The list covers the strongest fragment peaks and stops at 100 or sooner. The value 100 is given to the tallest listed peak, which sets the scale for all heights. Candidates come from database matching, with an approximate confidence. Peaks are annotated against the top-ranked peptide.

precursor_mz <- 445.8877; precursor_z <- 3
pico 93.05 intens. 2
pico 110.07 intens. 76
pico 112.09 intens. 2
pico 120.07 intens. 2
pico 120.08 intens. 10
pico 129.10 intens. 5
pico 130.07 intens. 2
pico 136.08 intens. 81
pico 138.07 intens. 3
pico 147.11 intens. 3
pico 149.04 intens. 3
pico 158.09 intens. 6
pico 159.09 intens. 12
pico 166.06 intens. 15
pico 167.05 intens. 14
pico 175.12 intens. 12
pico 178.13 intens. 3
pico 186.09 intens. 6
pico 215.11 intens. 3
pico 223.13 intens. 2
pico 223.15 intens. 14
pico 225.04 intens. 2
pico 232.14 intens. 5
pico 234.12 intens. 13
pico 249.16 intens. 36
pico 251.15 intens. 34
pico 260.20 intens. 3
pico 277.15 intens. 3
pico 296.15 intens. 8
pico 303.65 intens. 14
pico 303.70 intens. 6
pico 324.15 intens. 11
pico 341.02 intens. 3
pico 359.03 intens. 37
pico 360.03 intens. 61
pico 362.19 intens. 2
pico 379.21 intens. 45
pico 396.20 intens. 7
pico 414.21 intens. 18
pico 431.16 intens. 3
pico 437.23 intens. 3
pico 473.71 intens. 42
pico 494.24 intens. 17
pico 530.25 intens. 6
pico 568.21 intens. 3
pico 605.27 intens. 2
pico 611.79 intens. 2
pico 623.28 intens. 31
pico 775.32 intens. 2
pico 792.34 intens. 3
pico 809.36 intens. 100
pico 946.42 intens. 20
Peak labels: 175.12 = y1 +R, 232.14 = y2 +G, 379.21 = y3 +F, 494.24 = y4 +D, 623.28 = y5 +E, 809.36 = y6 +W, 946.42 = y7 +H, 473.71 = y7++, 530.25 = y8++ +L, 611.79 = y9++ +Y, 277.15 = b2 +LY, 158.09 = y1-NH3, 215.11 = y2-NH3, 362.19 = y3-NH3, 605.27 = y5-H2O, 792.34 = y6-NH3, 249.16 = a2, 223.15 = internal LH-CO, 251.15 = internal LH, 296.15 = internal HW-CO, 324.15 = internal HW, 414.21 = internal YLH, 431.16 = internal WED, 437.23 = internal LHW, 568.21 = internal HWED, 110.07 = imm(H), 112.09 = imm(R-NH3), 120.08 = imm(F), 136.08 = imm(Y), 159.09 = imm(W)
Sequence: LYLHWEDFGR
Confidence: very strong, 99%
Could also be: n/a
Matched intensity: 75%
Cleavages seen: 9 of 9
Taxon: Streptococcus mutans
Measured neutral mass: 1334.641 Da

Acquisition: Sample: Streptococcus mutans serotype C. Sample conditions: material: cytoplasmic membrane; medium: Terleckyj defined medium; genotype: wild type. Protease used: trypsin. Which instrument? Q Exactive HF.